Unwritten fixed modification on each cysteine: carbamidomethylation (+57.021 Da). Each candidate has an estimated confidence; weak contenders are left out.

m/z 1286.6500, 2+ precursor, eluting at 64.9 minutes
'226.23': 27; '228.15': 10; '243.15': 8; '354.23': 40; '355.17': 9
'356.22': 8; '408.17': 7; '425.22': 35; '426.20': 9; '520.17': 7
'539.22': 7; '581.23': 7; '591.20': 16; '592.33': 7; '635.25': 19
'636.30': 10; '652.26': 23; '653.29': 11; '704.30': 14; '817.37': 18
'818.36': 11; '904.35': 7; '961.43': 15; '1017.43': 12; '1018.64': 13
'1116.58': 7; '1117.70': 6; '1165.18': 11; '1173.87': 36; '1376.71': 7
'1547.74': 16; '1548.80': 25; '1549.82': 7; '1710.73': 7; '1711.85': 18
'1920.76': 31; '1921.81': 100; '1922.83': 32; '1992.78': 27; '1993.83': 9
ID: LNPQQAPLYGDCVVTVLLAEEDK (prob. 99%)
Molecular formula: C113H182N28O38S
Calculated monoisotopic mass: 2571.2891 Da
Precursor mass error: -1.4 ppm
Protein's organism: Homo sapiens
Stretches of unproven order: L1-N2, P3-Q5, P7-L8, G10-V13, T15-V16, E20-K23
Explained peaks:
m/z 520.17: y4
m/z 591.20: y5
m/z 704.30: y6
m/z 817.37: y7
m/z 1017.43: y9
m/z 1116.58: y10
m/z 1547.74: y14
m/z 1710.73: y15
m/z 1920.76: y17
m/z 961.43: y17²⁺
m/z 228.15: b2
m/z 581.23: b5
m/z 652.26: b6
m/z 635.25: b6-NH3
m/z 425.22: a4
m/z 592.33: y5 isotope
m/z 636.30: b6-NH3 isotope
m/z 653.29: b6 isotope
m/z 818.36: y7 isotope
m/z 1117.70: y10 isotope

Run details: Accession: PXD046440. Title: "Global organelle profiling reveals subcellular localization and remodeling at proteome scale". Species listed for the study: Homo sapiens and Human coronavirus OC43. Conditions of this sample: strain: HEK293; material: cells. Protease for the digest: trypsin. Fragmentation was carried out by HCD, with Orbitrap Fusion Lumos as the instrument. Fragment tolerance: 0.5 m/z.